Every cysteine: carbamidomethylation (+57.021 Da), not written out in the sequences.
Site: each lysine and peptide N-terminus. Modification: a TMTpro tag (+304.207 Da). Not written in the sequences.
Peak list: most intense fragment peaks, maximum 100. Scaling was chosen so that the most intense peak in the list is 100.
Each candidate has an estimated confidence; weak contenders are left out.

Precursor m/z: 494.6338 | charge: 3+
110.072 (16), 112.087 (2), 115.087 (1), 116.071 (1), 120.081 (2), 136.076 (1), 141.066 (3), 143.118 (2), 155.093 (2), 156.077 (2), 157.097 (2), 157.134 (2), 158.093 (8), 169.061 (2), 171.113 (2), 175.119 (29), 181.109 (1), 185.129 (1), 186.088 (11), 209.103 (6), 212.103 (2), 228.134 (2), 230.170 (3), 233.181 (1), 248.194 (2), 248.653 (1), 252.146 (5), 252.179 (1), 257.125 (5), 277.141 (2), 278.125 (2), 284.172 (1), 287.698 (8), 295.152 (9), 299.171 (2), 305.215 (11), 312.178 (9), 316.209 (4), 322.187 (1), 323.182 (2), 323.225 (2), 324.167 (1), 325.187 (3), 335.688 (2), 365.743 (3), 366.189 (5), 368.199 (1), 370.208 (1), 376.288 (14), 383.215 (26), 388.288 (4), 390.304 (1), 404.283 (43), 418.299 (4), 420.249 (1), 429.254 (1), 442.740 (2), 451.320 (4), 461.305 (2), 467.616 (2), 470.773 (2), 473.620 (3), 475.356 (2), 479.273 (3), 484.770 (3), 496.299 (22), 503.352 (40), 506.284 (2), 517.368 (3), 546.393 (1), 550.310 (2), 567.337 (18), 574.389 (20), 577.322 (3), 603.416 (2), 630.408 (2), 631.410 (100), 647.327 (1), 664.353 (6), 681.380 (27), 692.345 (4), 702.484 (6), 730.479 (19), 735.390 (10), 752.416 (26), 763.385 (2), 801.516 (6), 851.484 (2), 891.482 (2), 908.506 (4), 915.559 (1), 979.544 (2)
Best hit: VVAGVANALAHR
Confidence: secure
Modified residues: only the fixed ones
Theoretical neutral mass: 1480.8799 Da
Precursor mass error: -0.2 ppm
Cleavages seen: 11 of 11
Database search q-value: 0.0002
Source protein: Hemoglobin subunit beta (HBB, P02070)
Protein positions: 132-143
Neutral mass: 1480.880 Da
Annotated peaks: Imm-H = 110.072, Imm-R-NH3 = 112.087, int(VA-CO) = 143.118, int(GV) = 157.097, int(AL-CO) = 157.134, y1-NH3 = 158.093, int(VA) = 171.113, y1 = 175.119, int(AH-CO) = 181.109, int(AL) = 185.129, int(AN) = 186.088, int(AH) = 209.103, int(VAG) = 228.134, y4²⁺ = 248.653, int(ANA) = 257.125, y5²⁺ = 284.172, y2-NH3 = 295.152, int(NAL) = 299.171, intact tag = 305.215, y2 = 312.178, int(LAH) = 322.187, y3-NH3 = 366.189, y7-NH3²⁺ = 368.199, int(ANAL) = 370.208, a1 = 376.288, y3 = 383.215, b1 = 404.283, a2 = 475.356, y4-NH3 = 479.273, y4 = 496.299, b2 = 503.352, a3 = 546.393, y5-NH3 = 550.310, y5 = 567.337, b3 = 574.389, a4 = 603.416, b4 = 631.410, y6-NH3 = 664.353, y6 = 681.380, a5 = 702.484, b5 = 730.479, y7-NH3 = 735.390, y7 = 752.416, b6 = 801.516, y8 = 851.484, y9-NH3 = 891.482, y9 = 908.506, b7 = 915.559, y10 = 979.544

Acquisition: Conditions of this sample: organism: Homo sapiens; influenza A virus; strain: A549; material: cells; fraction: F14. Digestion enzyme: trypsin. The data were collected using HCD fragmentation.